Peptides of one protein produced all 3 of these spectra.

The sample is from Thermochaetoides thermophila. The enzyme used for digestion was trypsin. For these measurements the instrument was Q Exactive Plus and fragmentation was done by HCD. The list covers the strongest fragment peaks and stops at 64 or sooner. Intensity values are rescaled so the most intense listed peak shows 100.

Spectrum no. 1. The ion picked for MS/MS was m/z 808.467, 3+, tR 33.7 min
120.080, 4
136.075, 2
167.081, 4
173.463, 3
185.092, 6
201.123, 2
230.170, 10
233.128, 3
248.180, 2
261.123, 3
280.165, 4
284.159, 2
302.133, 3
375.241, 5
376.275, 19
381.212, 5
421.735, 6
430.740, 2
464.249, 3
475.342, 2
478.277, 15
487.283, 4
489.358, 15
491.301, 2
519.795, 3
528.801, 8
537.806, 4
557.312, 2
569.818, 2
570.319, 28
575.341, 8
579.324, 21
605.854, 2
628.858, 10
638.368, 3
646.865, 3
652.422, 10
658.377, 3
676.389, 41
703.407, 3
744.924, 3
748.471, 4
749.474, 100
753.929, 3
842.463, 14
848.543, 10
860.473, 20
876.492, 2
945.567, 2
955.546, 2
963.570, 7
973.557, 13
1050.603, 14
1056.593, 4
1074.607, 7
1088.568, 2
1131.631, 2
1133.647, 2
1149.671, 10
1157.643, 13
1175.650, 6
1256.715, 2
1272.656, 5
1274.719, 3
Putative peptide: [TMT6plex]-MTITPSLTTVVSDVPYLK[TMT6plex]
Confidence in the match: confident
Labelled peaks: 376.275 = y1, 489.358 = y2, 652.422 = y3, 749.474 = y4, 375.241 = y4^2, 848.543 = y5, 963.570 = y6, 1050.603 = y7, 1149.671 = y8, 575.341 = b3, 676.389 = b4, 860.473 = b6, 973.557 = b7, 1074.607 = b8, 1175.650 = b9, 1274.719 = b10, 945.567 = y6-H2O, 658.377 = b4-H2O, 842.463 = b6-H2O, 955.546 = b7-H2O, 1056.593 = b8-H2O, 1157.643 = b9-H2O, 1256.715 = b10-H2O, 167.081 = int(PS-H2O), 185.092 = int(PS), 201.123 = int(SL), 233.128 = int(PY-CO), 261.123 = int(PY), 302.133 = int(VSD), 136.075 = immonium Y, 230.170 = whole tag

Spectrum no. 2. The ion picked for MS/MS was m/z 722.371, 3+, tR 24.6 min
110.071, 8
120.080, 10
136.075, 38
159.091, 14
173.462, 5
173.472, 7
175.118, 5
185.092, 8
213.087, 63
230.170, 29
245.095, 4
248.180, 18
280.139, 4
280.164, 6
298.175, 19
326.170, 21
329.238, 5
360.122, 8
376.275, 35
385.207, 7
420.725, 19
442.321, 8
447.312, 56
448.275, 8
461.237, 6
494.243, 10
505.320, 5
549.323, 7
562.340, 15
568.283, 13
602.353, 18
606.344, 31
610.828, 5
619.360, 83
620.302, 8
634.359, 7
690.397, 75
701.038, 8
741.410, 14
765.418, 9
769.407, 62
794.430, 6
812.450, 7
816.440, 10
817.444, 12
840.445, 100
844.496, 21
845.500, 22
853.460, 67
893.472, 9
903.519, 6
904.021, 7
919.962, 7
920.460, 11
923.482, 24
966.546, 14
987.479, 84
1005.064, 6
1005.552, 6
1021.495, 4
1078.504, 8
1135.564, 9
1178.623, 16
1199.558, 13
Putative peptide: [TMT6plex]-FATGYAM[Oxidation]PDIYAGDAK[TMT6plex]
Confidence in the match: confident
Labelled peaks: 376.275 = y1, 447.312 = y2, 562.340 = y3, 619.360 = y4, 690.397 = y5, 853.460 = y6, 966.546 = y7, 1178.623 = y9, 448.275 = b2, 549.323 = b3, 606.344 = b4, 769.407 = b5, 840.445 = b6, 987.479 = b7, 1199.558 = b9, 923.482 = b7-CH4SO, 1135.564 = b9-CH4SO, 741.410 = a5, 812.450 = a6, 701.038 = precursor-CH4SO^3, 185.092 = int(PD-CO), 213.087 = int(PD), 245.095 = int(M[Oxidation]P), 326.170 = int(PDI), 360.122 = int(M[Oxidation]PD), 120.080 = immonium F, 136.075 = immonium Y, 230.170 = whole tag

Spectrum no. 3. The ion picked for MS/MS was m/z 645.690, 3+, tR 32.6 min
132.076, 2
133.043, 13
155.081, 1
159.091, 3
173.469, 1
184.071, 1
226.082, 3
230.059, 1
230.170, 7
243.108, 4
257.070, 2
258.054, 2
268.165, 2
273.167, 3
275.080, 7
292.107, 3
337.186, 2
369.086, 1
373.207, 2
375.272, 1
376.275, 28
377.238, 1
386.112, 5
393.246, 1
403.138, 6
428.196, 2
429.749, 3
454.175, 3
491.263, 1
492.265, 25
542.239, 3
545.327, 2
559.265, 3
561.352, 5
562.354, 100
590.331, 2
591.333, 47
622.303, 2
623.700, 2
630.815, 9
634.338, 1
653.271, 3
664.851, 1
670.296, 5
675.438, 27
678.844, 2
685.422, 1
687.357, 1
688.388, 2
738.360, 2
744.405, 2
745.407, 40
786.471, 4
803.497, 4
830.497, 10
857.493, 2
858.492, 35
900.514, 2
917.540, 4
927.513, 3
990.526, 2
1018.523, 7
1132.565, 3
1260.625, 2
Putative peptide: [TMT6plex]-FDVPGLC[Carbamidomethyl]NQIWK[TMT6plex]
Confidence in the match: confident
Labelled peaks: 376.275 = y1, 562.354 = y2, 675.438 = y3, 803.497 = y4, 917.540 = y5, 377.238 = b1, 492.265 = b2, 591.333 = b3, 688.388 = b4, 745.407 = b5, 858.492 = b6, 1018.523 = b7, 1132.565 = b8, 1260.625 = b9, 545.327 = y2-NH3, 273.167 = y2-NH3^2, 786.471 = y4-NH3, 900.514 = y5-NH3, 830.497 = a6, 990.526 = a7, 155.081 = int(PG), 243.108 = int(NQ), 268.165 = int(PGL), 275.080 = int(C[Carbamidomethyl]N), 403.138 = int(C[Carbamidomethyl]NQ), 428.196 = int(PGLC[Carbamidomethyl]), 542.239 = int(PGLC[Carbamidomethyl]N), 670.296 = int(PGLC[Carbamidomethyl]NQ), 133.043 = immonium C(cam), 159.091 = immonium W, 230.170 = whole tag

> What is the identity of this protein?
Cellobiose dehydrogenase-like protein (CTHT_0022390, G0S434, Chaetomium thermophilum).

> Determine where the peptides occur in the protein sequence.
FATGYAMPDIYAGDAK (118-133), FDVPGLCNQIWK (308-319), MTITPSLTTVVSDVPYLK (653-670).

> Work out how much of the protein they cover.
Coverage 6% (46/832 residues).